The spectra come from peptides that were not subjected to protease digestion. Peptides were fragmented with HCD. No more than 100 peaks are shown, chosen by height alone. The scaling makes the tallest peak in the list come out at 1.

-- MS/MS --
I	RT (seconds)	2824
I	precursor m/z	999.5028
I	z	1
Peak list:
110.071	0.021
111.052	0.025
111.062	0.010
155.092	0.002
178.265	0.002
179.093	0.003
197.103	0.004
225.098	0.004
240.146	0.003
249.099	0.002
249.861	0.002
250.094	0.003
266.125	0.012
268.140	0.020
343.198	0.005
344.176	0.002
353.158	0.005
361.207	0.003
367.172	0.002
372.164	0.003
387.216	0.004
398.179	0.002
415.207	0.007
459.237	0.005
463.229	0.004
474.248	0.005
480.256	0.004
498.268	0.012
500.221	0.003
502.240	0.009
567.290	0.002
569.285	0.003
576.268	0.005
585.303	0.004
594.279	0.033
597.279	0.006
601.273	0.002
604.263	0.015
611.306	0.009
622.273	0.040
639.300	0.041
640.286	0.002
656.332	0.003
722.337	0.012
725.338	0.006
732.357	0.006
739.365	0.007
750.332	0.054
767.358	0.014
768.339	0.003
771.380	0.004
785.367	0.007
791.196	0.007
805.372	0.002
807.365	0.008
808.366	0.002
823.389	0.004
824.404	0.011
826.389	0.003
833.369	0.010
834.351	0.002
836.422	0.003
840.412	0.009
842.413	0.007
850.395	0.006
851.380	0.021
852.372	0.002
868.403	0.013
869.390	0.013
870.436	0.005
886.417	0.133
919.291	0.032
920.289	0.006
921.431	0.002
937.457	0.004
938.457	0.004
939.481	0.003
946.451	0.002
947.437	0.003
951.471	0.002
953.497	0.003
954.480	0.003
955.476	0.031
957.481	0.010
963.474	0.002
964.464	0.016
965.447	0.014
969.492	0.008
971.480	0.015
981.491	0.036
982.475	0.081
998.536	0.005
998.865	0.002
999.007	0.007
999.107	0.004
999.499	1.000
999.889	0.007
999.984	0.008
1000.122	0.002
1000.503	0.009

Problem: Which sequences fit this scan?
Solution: (pyro)-QRFSHQTL (0.99)

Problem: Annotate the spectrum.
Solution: 110.071 immonium H, 240.146 a2, 268.140 b2, 343.198 y3-H2O, 353.158 int SHQ, 361.207 y3, 367.172 int HQT, 372.164 int FSH, 387.216 a3, 415.207 b3, 474.248 a4, 480.256 y4-H2O, 498.268 y4, 500.221 int FSHQ, 502.240 b4, 567.290 y5-H2O, 585.303 y5, 611.306 a5, 622.273 b5-NH3, 639.300 b5, 739.365 a6, 750.332 b6-NH3, 767.358 b6, 840.412 a7, 850.395 b7-H2O, 851.380 b7-NH3, 868.403 b7, 981.491 p-H2O, 982.475 p-NH3, 999.499 p